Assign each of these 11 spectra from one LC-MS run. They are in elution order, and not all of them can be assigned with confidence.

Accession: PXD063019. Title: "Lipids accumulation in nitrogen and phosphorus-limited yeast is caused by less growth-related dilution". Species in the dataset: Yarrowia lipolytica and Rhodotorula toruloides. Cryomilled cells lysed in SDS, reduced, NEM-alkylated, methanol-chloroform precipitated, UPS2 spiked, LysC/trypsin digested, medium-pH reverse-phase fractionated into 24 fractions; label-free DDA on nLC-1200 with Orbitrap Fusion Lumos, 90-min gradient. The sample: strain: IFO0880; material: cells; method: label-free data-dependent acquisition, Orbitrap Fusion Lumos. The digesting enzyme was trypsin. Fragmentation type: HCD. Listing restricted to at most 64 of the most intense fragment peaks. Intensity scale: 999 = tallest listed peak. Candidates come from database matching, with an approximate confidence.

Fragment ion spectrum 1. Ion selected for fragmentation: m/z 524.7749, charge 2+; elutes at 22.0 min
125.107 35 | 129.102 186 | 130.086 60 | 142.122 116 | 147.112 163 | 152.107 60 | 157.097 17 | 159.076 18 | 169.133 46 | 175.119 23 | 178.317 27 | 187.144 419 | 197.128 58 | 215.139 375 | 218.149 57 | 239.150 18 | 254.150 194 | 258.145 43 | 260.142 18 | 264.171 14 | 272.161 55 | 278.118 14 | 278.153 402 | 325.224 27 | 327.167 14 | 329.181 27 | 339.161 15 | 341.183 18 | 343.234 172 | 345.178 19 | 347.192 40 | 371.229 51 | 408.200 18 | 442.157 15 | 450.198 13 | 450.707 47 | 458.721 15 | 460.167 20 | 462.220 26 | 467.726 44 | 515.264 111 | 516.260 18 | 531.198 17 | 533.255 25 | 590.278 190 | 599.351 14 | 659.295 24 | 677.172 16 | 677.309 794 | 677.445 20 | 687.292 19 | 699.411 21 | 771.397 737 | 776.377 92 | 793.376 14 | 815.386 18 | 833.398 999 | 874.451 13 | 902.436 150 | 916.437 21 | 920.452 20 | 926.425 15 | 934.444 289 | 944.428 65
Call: LTGVSGADEAK as its M+1 isotope
Confidence in the match: 0.90
Residues whose order the peaks leave open: none
Fragment matches:
147.112  y1
218.149  y2
347.192  y3
462.220  y4
533.255  y5
590.278  y6
677.309  y7
339.161  y7^2
776.377  y8
833.398  y9
934.444  y10
467.726  y10^2
215.139  b2
272.161  b3
371.229  b4
129.102  y1-18
130.086  y1-17
329.181  y3-18
659.295  y7-18
815.386  y9-18
408.200  y9-18^2
916.437  y10-18
458.721  y10-18^2
197.128  b2-18
254.150  b3-18
187.144  a2
343.234  a4
515.264  p-18^2
157.097  internal-GV
159.076  internal-TG
258.145  internal-TGV
345.178  internal-TGVS

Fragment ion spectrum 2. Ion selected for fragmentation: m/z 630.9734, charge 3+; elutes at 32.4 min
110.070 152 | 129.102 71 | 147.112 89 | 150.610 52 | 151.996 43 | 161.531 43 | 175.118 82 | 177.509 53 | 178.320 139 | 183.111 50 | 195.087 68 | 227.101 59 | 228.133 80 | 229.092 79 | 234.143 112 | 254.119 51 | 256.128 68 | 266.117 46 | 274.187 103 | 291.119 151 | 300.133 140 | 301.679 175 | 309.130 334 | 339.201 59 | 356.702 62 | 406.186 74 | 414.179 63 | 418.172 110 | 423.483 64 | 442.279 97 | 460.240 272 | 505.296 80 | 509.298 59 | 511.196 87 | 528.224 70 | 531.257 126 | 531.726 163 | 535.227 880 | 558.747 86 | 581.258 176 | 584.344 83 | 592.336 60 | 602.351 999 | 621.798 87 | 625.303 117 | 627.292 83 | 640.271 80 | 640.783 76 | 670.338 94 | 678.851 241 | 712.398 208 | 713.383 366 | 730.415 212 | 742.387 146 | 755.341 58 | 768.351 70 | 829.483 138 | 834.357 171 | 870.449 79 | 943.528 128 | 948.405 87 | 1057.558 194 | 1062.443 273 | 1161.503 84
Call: HGNPEPW(ox)NNVQPGTLSK
Confidence in the match: 0.65
Runners-up: HGNPEP(ox)WNNVQPGTLSK (0.05)
Fragment matches under the best match:
147.112  y1
234.143  y2
505.296  y5
602.351  y6
301.679  y6^2
730.415  y7
829.483  y8
943.528  y9
1057.558  y10
678.851  y12^2
195.087  b2
309.130  b3
406.186  b4
535.227  b5
834.357  b7
948.405  b8
1062.443  b9
531.726  b9^2
1161.503  b10
581.258  b10^2
129.102  y1-18
584.344  y6-18
712.398  y7-18
713.383  y7-17
356.702  y7-18^2
621.798  y11-17^2
670.338  y12-17^2
291.119  b3-18
625.303  p-17^3
227.101  internal-PE
228.133  internal-VQ
229.092  internal-NN
256.128  internal-PGT
300.133  internal-PW(ox)
414.179  internal-PW(ox)N
528.224  internal-PW(ox)NN
627.292  internal-PW(ox)NNV
640.271  internal-PEPW(ox)N
110.070  imm H

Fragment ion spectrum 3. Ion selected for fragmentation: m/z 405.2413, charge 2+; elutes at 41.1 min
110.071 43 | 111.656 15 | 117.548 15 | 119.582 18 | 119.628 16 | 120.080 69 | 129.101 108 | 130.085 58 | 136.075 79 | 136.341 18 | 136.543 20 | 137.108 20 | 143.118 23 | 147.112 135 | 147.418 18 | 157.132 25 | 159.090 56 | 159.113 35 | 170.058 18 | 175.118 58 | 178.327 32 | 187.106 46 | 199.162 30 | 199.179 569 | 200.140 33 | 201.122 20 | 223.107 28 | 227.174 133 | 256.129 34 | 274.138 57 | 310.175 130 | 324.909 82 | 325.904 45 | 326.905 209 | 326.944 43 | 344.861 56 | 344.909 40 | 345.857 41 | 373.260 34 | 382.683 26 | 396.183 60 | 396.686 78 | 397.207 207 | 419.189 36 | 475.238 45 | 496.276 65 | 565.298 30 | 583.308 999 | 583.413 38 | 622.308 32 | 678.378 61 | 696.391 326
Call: LLSVSYK
Confidence in the match: 0.99
Residues whose order the peaks leave open: none
Fragment matches:
147.112  y1
310.175  y2
397.207  y3
496.276  y4
583.308  y5
696.391  y6
227.174  b2
129.101  y1-18
130.085  y1-17
565.298  y5-18
678.378  y6-18
199.179  a2
159.113  internal-SV-28
187.106  internal-SV
201.122  internal-LS
256.129  internal-SVS-18
274.138  internal-SVS
136.075  imm Y

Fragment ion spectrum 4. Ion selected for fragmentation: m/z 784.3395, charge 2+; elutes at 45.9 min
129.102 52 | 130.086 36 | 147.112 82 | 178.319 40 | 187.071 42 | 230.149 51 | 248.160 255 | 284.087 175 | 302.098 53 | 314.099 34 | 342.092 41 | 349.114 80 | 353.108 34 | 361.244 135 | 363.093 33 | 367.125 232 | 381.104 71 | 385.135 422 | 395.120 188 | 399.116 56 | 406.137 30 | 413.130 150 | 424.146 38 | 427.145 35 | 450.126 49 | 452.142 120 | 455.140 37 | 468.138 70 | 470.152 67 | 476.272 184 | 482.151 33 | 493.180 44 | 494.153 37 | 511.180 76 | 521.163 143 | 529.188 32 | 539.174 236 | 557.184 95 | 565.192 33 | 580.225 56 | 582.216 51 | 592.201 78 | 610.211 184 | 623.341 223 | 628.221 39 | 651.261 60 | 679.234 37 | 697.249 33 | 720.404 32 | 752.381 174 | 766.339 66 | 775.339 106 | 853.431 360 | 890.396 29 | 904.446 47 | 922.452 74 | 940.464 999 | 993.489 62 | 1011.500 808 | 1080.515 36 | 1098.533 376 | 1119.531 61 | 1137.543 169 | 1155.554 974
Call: ADDE(-h2o)GSASTEFDITK
Confidence in the match: 0.55
Runners-up: ADD(-h2o)EGSASTEFDITK (0.30)
Fragment matches under the best match:
147.112  y1
248.160  y2
361.244  y3
476.272  y4
623.341  y5
752.381  y6
853.431  y7
940.464  y8
1011.500  y9
1098.533  y10
1155.554  y11
187.071  b2
302.098  b3
413.130  b4
470.152  b5
557.184  b6
628.221  b7
129.102  y1-18
130.086  y1-17
230.149  y2-18
922.452  y8-18
993.489  y9-18
1080.515  y10-18
1137.543  y11-18
284.087  b3-18
395.120  b4-18
452.142  b5-18
539.174  b6-18
610.211  b7-18
697.249  b8-18
385.135  a4
529.188  a6
775.339  p-18^2
342.092  internal-DDE(-h2o)
399.116  internal-DDE(-h2o)G

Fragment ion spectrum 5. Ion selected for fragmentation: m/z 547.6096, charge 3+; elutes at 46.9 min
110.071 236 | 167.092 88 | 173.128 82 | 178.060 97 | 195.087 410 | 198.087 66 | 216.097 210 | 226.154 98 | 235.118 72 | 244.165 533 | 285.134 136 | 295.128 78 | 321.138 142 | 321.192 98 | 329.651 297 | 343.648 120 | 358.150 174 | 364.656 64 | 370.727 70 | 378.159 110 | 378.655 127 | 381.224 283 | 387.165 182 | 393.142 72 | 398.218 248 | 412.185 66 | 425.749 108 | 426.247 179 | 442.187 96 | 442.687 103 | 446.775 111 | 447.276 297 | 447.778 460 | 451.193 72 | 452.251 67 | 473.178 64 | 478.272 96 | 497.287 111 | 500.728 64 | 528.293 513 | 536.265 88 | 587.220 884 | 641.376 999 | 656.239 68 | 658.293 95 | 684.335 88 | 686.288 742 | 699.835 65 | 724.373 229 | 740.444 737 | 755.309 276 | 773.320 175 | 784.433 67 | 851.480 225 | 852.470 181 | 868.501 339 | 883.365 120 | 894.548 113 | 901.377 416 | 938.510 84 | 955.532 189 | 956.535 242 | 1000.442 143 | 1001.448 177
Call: GHYN(deam)NVSQVLFHPK
Confidence in the match: 0.90
Runners-up: GHYNN(deam)VSQVLFHPK (0.10)
Residues whose order the peaks leave open: G1-H2, P13-K14
Fragment matches under the best match:
244.165  y2
381.224  y3
528.293  y4
641.376  y5
321.192  y5^2
740.444  y6
370.727  y6^2
868.501  y7
955.532  y8
478.272  y8^2
195.087  b2
358.150  b3
473.178  b4
587.220  b5
686.288  b6
343.648  b6^2
773.320  b7
387.165  b7^2
901.377  b8
451.193  b8^2
1000.442  b9
500.728  b9^2
226.154  y2-18
851.480  y7-17
938.510  y8-17
755.309  b7-18
378.159  b7-18^2
883.365  b8-18
442.187  b8-18^2
167.092  a2
658.293  a6
198.087  internal-SQ-18
216.097  internal-SQ
235.118  internal-HP
285.134  internal-FH
393.142  internal-YN(deam)N
398.218  internal-LFH
497.287  internal-VLFH
110.071  imm H
442.687  b8-18^2+i
1001.448  b9+i

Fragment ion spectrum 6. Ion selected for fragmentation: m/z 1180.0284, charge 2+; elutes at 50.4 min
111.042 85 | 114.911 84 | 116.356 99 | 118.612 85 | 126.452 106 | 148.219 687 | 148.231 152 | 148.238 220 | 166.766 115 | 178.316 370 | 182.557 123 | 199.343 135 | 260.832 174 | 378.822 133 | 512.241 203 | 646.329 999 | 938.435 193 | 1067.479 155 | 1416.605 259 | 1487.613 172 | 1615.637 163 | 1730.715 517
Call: GSSAVGAVN(deam)GAAGEYEYEPGPYGR
Confidence in the match: 0.60
Fragment matches:
646.329  y6
938.435  y8
1067.479  y9
1416.605  y12
1730.715  y16
512.241  b7-18

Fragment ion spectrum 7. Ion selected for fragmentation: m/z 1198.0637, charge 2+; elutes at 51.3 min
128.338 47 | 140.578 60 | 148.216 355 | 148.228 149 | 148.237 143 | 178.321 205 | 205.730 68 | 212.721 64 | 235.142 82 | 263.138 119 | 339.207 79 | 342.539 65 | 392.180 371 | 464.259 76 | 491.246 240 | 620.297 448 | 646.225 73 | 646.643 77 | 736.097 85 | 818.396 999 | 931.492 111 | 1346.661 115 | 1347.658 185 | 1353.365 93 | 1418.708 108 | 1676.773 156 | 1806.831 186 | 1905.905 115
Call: VYEVVEN(deam)GSAGEQTLPTPSSSSR
Confidence in the match: 0.90
Residues whose order the peaks leave open: V1-Y2, V5-E6, N7-A10, G11-T14, P16-T17, P18-R23
Fragment matches:
620.297  y6
818.396  y8
931.492  y9
1346.661  y13
1676.773  y17
263.138  b2
392.180  b3
491.246  b4
235.142  a2
1347.658  y13+i

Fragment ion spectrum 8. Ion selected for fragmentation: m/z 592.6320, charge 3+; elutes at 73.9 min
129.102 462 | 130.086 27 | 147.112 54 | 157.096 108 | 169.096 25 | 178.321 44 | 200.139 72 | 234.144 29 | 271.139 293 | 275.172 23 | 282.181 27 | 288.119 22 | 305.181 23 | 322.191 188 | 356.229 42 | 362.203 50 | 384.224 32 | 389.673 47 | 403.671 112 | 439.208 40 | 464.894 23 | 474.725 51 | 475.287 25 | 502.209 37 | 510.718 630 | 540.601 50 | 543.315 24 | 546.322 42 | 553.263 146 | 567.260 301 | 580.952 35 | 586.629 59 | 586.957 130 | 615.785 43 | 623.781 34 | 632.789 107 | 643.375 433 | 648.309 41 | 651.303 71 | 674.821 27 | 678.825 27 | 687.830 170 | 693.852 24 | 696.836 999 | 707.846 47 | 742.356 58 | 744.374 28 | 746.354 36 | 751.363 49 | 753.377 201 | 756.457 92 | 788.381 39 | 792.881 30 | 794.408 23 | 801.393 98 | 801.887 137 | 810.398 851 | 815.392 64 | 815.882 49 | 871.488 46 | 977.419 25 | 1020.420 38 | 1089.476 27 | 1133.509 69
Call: GVNLPGTEVDLPALSQK with a calcium ion in place of two protons (+37.947 Da) (unlocalised)
Confidence in the match: 0.90
Fragment matches:
147.112  y1
275.172  y2
362.203  y3
475.287  y4
546.322  y5
643.375  y6
322.191  y6^2
756.457  y7
871.488  y8
648.309  y12^2
696.836  y13^2
753.377  y14^2
810.398  y15^2
540.601  y15^3
157.096  b2
271.139  b3
384.224  b4
1020.420  b10
1133.509  b11
130.086  y1-17
687.830  y13-18^2
744.374  y14-18^2
801.393  y15-18^2
801.887  y15-17^2
129.102  a2
356.229  a4
586.629  p-18^3
586.957  p-17^3
169.096  internal-PA
282.181  internal-LPA

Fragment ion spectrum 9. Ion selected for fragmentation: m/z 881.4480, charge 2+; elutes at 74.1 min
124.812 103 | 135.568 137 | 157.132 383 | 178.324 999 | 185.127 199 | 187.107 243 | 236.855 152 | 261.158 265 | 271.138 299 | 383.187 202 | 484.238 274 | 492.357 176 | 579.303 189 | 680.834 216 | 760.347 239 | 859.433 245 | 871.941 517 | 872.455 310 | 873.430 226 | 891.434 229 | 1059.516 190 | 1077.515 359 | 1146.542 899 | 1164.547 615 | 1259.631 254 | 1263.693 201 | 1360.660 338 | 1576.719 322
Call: AIESDKPFPSETTPNK as its M+1 isotope
Confidence in the match: 0.25
Fragment matches:
261.158  y2
873.430  y8
1360.660  y12
680.834  y12^2
1576.719  y14
185.127  b2
383.187  b4-18
484.238  b9-18^2
157.132  a2
871.941  p-18^2

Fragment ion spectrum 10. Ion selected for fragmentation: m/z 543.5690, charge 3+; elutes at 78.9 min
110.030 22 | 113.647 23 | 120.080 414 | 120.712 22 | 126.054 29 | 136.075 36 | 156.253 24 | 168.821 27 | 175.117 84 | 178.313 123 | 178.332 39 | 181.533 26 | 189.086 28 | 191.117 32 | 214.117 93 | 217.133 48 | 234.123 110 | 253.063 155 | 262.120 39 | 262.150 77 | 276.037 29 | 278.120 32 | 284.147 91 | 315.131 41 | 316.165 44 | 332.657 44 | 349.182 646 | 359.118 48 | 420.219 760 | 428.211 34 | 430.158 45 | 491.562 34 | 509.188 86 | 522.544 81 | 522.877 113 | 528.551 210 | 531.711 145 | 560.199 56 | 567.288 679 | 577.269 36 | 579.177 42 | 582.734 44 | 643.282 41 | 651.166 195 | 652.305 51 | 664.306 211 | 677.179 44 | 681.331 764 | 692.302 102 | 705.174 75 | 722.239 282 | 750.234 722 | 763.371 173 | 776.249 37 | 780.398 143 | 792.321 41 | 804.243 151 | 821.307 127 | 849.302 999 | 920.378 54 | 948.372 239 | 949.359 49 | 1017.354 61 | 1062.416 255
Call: C(nem)PDADVVVNFASSR with an aluminium ion in place of three protons (+23.958 Da); the site is not settled
Confidence in the match: 0.90
Fragment matches:
175.117  y1
262.150  y2
349.182  y3
420.219  y4
567.288  y5
284.147  y5^2
681.331  y6
780.398  y7
651.166  b5
750.234  b6
849.302  b7
948.372  b8
1062.416  b9
664.306  y6-17
332.657  y6-17^2
763.371  y7-17
643.282  y12-18^2
692.302  y13-17^2
722.239  a6
821.307  a7
920.378  a8
214.117  internal-VN
234.123  internal-NF-28
262.120  internal-NF
120.080  imm F

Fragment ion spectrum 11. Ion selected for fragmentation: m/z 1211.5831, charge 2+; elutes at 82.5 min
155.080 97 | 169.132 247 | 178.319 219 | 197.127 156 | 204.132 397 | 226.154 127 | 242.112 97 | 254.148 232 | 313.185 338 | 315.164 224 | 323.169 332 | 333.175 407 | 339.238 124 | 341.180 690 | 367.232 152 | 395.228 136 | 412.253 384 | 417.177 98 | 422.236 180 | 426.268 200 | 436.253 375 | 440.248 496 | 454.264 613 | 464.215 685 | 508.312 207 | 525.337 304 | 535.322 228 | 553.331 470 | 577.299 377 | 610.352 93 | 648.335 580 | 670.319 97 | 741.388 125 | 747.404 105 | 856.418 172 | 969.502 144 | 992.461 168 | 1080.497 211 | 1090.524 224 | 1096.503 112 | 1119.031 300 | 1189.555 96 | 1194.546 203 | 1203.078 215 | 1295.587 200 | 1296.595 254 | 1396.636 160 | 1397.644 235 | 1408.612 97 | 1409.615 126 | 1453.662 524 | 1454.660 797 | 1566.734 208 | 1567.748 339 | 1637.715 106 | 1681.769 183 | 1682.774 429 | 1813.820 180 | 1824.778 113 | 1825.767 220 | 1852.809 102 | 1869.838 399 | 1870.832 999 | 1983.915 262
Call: VSGPVIGM(ox)DLGTTNSC(nem)VALMEGK as its M+2 isotope
Confidence in the match: 0.90
Residues whose order the peaks leave open: V1-P4, M8-C16, G22-K23
Fragment matches:
204.132  y2
333.175  y3
464.215  y4
577.299  y5
648.335  y6
747.404  y7
341.180  b4
440.248  b5
553.331  b6
610.352  b7
315.164  y3-18
1080.497  y20-17^2
323.169  b4-18
422.236  b5-18
535.322  b6-18
313.185  a4
412.253  a5
525.337  a6
242.112  internal-SGP
254.148  internal-GPV
367.232  internal-GPVI